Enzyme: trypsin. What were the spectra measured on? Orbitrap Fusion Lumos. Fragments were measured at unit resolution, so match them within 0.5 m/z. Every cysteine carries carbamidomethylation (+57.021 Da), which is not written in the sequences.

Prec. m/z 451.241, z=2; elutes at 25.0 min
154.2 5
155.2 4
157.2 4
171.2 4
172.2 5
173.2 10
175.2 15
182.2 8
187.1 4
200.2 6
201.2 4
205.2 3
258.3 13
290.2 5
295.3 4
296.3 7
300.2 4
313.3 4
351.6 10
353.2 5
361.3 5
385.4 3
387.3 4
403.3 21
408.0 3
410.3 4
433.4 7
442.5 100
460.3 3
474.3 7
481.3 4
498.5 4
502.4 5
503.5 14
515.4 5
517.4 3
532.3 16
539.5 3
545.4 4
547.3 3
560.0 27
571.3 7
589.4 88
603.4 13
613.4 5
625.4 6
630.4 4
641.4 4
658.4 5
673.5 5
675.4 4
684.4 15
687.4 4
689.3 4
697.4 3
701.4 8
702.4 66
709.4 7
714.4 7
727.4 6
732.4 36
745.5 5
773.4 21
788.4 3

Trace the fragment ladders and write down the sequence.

Neutral precursor mass: 900.467 Da, from m/z 451.241 at charge 2+.

y series read C-terminus first; origin at water plus a proton (19.018):
y1 175.2: +156.2 = R
y2 290.2: +115.0 = D
y3 403.3: +113.1 = L/I
y4 532.3: +129.0 = E
y5 589.4: +57.1 = G
y6 702.4: +113.0 = L/I
y7 773.4: +71.0 = A
The whole peptide (MH+) lies 128.1 above the last y ion, matching K/Q

Series: b; read from: N-terminus; start: a proton (1.007):
b2 200.2: +199.2 = a gap that may be A + K/Q (this step gives no order)
b3 313.3: +113.1 = L/I
b(n) 727.4: +414.1 = residues not identified by this step
Interval from the last b ion to the full peptide (MH+ less H2O): 156.1 = R

Assigned peptide QALGEIDR, theoretical mass 900.466 Da. Caveat: nothing in these steps tells L from I or K from Q.

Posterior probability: 99%
Peak identities: 157.2 -> y1-H2O+; 172.2 -> a2+; 175.2 -> y1+; 182.2 -> b2-H2O+; 200.2 -> b2+; 290.2 -> y2+; 296.3 -> b3-NH3+; 313.3 -> b3+; 353.2 -> b4-NH3+; 403.3 -> y3+; 442.5 -> prec-H2O++; 481.3 -> b5-H2O+; 515.4 -> y4-NH3+; 532.3 -> y4+; 571.3 -> y5-H2O+; 589.4 -> y5+; 684.4 -> y6-H2O+; 702.4 -> y6+; 709.4 -> b7-H2O+; 727.4 -> b7+; 773.4 -> y7+